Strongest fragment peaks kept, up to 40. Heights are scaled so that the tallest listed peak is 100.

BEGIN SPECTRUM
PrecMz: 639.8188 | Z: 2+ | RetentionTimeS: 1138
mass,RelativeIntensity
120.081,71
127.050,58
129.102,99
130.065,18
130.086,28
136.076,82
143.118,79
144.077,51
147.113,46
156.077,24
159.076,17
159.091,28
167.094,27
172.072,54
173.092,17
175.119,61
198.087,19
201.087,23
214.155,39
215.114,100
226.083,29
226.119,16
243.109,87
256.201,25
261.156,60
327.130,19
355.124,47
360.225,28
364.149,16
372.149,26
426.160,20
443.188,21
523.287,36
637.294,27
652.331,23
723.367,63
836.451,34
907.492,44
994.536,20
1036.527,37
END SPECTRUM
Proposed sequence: [Carbamidomethyl]-NAEALAEYVNK (65%)
Observed mass: 1277.623 Da
Fragment matches:
215.11: a2
129.10: y1-18
243.11: b2
136.08: imm. Y
723.37: y6
261.16: y2
172.07: b1
144.08: a1
355.12: b3-17
147.11: y1
907.49: y8
1036.53: y9
523.29: y4
836.45: y7
226.08: b2-17
130.09: y1-17
360.23: y3
372.15: b3
652.33: y5
201.09: int AE
443.19: b4
426.16: b4-17
173.09: int AE-28
364.15: int AEY

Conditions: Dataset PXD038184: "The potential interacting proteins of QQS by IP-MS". Organism: Arabidopsis thaliana. Sample details: material: anthers; time: flower stage 12-15; extract: immunoprecipitate. Digestion enzyme: trypsin. Instrument = LTQ; fragmentation = HCD.